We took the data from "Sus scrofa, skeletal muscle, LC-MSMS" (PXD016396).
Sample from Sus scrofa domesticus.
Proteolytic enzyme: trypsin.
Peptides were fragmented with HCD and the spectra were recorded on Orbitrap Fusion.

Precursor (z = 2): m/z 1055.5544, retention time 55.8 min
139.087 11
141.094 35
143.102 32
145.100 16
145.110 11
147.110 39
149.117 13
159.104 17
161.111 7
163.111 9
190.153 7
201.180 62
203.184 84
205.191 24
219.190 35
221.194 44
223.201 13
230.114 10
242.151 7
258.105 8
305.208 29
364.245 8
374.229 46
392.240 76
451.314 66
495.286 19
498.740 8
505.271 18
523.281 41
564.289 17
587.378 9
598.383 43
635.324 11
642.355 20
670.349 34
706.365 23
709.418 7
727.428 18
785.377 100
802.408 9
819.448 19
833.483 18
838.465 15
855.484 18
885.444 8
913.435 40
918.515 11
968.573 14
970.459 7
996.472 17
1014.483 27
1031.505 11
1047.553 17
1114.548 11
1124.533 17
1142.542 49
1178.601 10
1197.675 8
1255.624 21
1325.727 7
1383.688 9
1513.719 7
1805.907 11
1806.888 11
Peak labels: y1 +K[+304.2054] = 451.314; y2 +F = 598.383; y3 +E = 727.428; y4 +Q = 855.484; y5 +I = 968.573; y7 +TQ = 1197.675; y8 +Q = 1325.727; b1 +[+304.2054]-S = 392.240; b2 +M = 523.281; b3 +F = 670.349; b4 +D = 785.377; b5 +Q = 913.435; b6 +T = 1014.483; b7 +Q = 1142.542; b8 +I = 1255.624; b9 +Q = 1383.688; y3-18 = 709.418; y4-17 = 838.465; b2-18 = 505.271; b6-18 = 996.472; b7-18 = 1124.533; a1 = 364.245; a2 = 495.286; a3 = 642.355; a5 = 885.444; a7 = 1114.548; int QT = 230.114; int QI = 242.151; int QE = 258.105
Top candidate: [+304.2054]-SMFDQTQIQEFK[+304.2054]
Estimated confidence: 99%
Error: -4.0 ppm
Backbone bonds with an ion: 11 of 11
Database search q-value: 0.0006
Neutral mass: 2109.094 Da
Order not fixed by the main ion series: none